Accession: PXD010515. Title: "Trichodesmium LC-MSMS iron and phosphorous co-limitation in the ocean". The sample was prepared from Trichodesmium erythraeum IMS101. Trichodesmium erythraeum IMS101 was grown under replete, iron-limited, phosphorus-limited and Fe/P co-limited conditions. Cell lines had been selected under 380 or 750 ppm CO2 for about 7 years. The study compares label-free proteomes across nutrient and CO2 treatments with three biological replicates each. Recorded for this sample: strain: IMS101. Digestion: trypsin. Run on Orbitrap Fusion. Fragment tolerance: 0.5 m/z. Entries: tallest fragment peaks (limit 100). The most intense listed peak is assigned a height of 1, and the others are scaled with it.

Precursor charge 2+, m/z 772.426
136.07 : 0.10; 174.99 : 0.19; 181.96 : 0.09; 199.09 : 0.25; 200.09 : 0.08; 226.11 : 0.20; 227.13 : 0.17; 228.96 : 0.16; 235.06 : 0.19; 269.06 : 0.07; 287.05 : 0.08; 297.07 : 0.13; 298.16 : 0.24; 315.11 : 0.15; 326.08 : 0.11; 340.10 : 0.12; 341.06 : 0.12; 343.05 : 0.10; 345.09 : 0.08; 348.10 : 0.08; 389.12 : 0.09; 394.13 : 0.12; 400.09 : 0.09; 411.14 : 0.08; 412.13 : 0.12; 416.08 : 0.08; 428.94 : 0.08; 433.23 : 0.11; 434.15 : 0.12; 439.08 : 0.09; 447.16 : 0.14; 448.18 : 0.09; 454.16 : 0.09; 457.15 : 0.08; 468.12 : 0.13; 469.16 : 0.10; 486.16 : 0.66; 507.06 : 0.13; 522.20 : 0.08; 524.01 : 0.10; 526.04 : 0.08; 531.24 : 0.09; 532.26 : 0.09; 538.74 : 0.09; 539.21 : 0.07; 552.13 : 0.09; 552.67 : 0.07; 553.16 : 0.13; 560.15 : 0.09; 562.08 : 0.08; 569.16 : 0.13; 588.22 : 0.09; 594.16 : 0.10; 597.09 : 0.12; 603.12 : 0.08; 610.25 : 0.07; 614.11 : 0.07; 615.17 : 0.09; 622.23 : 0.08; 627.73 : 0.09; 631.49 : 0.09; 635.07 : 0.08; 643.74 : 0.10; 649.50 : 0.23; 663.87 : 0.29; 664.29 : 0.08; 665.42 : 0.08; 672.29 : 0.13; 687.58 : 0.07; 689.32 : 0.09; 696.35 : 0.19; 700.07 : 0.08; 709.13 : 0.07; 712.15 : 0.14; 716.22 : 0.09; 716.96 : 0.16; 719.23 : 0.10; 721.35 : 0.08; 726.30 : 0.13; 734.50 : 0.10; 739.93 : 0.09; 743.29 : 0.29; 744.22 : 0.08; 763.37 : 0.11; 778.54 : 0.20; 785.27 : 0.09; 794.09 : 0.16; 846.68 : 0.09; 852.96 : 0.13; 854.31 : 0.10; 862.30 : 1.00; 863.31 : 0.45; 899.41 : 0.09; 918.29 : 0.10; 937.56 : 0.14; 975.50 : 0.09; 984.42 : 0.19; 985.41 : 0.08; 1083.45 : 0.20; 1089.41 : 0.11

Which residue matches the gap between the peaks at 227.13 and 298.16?
The separation is 71.03, consistent with alanine (A) at residue mass 71.04.

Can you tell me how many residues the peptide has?
14 amino acid residues.

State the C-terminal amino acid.
K, lysine.

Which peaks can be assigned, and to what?
imm. Y	136.07
a2	199.09
b2	227.13
b3	298.16
y3	389.12
a4	433.23
y4	486.16
a5	532.26
b5	560.15
y5	615.17
y6	672.29
y7-NH3	726.30
y7	743.29
y7 iso1	744.22
prec-H2O++	763.37
y9	984.42
y9 iso1	985.41
y10	1083.45

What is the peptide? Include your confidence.
LIAYVIQAGEPNQK (99%)

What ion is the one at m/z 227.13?
The identity of the m/z 227.13 peak is b2: the first 2 residues (LI), charge 1+.

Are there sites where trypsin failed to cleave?
Zero missed sites.

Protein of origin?
Uncharacterized protein (Tery_1833, Q114I5), residues 111 to 124.